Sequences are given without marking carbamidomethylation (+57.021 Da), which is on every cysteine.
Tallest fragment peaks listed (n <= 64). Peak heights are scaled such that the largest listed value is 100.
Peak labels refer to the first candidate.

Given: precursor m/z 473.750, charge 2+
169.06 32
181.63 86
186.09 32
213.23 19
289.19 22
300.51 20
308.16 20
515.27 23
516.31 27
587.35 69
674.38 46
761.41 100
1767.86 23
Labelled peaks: 289.19 = y3, 516.31 = y5, 587.35 = y6, 674.38 = y7, 761.41 = y8, 186.09 = b2, 169.06 = b2-NH3
Suggested sequence: ANSSANLAAK (confidence 0.99)
Modifications: none; Backbone bonds with an ion: 5 of 9; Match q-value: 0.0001; Protein: ATP-dependent bile acid permease (YBT1, P32386); Precursor neutral mass: 945.485 Da

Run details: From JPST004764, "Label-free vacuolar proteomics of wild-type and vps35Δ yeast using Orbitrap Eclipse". Derived from Saccharomyces cerevisiae. Sample conditions: strain: BY4741; material: isolated vacuoles; genotype: vps35 deletion; time: stationary phase. Enzymatic digestion was performed using trypsin. Run on Orbitrap Eclipse, fragmented with HCD.